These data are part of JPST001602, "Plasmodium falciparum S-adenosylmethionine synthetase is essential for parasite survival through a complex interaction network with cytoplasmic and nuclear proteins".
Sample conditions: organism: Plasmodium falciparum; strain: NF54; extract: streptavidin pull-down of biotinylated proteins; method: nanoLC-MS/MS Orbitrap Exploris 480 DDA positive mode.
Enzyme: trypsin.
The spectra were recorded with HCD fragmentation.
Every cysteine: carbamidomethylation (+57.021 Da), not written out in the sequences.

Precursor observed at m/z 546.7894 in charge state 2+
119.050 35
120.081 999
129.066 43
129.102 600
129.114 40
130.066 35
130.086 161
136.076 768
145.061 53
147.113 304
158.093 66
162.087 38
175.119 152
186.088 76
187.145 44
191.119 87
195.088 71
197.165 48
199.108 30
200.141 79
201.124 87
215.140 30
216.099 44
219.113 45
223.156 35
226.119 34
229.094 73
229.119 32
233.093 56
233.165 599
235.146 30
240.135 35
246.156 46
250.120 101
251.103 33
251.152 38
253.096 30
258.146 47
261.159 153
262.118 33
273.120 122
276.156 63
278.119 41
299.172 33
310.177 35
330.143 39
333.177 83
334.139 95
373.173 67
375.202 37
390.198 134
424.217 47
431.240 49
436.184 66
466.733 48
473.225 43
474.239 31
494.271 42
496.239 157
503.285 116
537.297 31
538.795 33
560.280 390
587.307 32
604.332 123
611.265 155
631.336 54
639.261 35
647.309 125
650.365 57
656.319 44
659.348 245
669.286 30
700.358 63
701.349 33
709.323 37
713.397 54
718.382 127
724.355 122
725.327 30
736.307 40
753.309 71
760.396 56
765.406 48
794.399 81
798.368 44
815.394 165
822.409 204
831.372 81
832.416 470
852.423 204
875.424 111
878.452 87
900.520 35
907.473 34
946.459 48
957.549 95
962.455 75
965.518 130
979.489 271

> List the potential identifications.
IFNNTLNEK (confidence 99%)

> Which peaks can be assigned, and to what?
  120.081 F immonium
  129.102 y1-H2O
  130.086 y1-NH3
  147.113 y1
  233.165 a2
  258.146 y2-H2O
  261.159 b2
  276.156 y2
  330.143 internal NNT
  373.173 y3-NH3
  375.202 b3
  390.198 y3
  503.285 y4
  587.307 y5-NH3
  604.332 y5
  700.358 y6-H2O
  701.349 y6-NH3
  718.382 y6
  815.394 y7-NH3
  832.416 y7
  946.459 b8
  962.455 y8-NH3
  979.489 y8
Another precursor seems to contribute: NLHCNNYLDYGEK [z=3] - y3 333.177, y4 496.239, y5 611.265, y6 724.355, b6 753.309